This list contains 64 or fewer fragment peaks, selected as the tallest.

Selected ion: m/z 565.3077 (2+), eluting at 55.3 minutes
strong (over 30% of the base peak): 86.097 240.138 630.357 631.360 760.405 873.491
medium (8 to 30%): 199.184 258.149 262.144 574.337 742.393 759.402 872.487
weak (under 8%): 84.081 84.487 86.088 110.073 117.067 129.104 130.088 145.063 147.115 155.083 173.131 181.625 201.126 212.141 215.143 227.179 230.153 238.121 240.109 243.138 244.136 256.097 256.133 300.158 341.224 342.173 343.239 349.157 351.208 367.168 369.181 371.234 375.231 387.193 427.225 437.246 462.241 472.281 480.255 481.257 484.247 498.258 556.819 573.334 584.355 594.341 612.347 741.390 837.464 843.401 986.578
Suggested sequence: GSILEGPTIDK
Conf.: 0.99
Chemical formula: C49H84N12O18
Precursor error: -1.6 ppm
Matched intensity: 58%
Bonds covered: 8 of 10
Cleavage: one end was not made by the enzyme
Annotation: 147.12 [y1]; 262.14 [y2]; 375.23 [y3]; 573.33 [y5]; 630.36 [y6]; 759.40 [y7]; 872.49 [y8]; 145.06 [b2]; 258.15 [b3]; 371.23 [b4]; 129.10 [y1-H2O]; 130.09 [y1-NH3]; 244.14 [y2-H2O]; 612.35 [y6-H2O]; 741.39 [y7-H2O]; 240.14 [b3-H2O]; 117.07 [a2]; 230.15 [a3]; 343.24 [a4]; 155.08 [internal GP]; 173.13 [internal SI-CO]; 199.18 [internal IL-CO]; 201.13 [internal SI]; 215.14 [internal TI]; 227.18 [internal IL]; 238.12 [internal GPT-H2O]; 243.14 [internal LE]; 256.13 [internal GPT]; 300.16 [internal LEG]; 427.23 [internal PTID]; 84.08 [K-NH3 immonium]; 86.10 [L/I immonium]

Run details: The sample was obtained from Arabidopsis thaliana. Sample conditions: genotype: DCS3 overexpression (HA tag); treatment: immunoprecipitation bait DCS3 (HA tag). The digest was prepared with trypsin. MS instrument: Orbitrap Fusion | fragmentation: HCD.